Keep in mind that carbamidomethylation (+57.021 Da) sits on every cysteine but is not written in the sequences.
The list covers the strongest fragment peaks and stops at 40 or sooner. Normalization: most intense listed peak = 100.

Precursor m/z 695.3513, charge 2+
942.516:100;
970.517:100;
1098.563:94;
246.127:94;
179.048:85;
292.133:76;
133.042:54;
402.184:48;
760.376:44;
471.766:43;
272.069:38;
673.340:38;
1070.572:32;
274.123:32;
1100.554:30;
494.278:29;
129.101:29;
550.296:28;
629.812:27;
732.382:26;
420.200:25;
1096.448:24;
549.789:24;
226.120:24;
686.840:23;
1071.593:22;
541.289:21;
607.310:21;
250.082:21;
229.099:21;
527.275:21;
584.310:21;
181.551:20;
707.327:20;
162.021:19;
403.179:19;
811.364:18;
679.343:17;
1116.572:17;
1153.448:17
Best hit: CIKRDSPIQCI
Estimated probability: 99%
Lower-ranked matches: none
Modifications: only the fixed ones
Formula: C57H100N18O18S2
Cleavages seen: 6 of 10
Source protein: Lactotransferrin (LTF, P02788)
Precursor neutral mass: 1388.688 Da
Stretches of unproven order: C1-I2, K3-D5, P7-I8
Assignments:
292.133,y_2
1116.572,y_9
274.123,b_2
673.340,b_5
760.376,b_6
970.517,b_8
1098.563,b_9
549.789,b_9²⁺
629.812,b_10²⁺
541.289,b_4-NH3
133.042,a_1
246.127,a_2
732.382,a_6
942.516,a_8
1070.572,a_9
686.840,p-NH3²⁺
550.296,b_9²⁺ iso1

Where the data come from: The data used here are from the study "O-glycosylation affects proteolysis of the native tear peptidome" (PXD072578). Source species: Homo sapiens. Experimental condition: material: tear fluid; extract: endogenous peptides (10 kDa filtrate). Was there a digestion step? No, the peptides were measured without protease treatment. Tandem mass spectra were obtained on Orbitrap Eclipse by means of HCD fragmentation.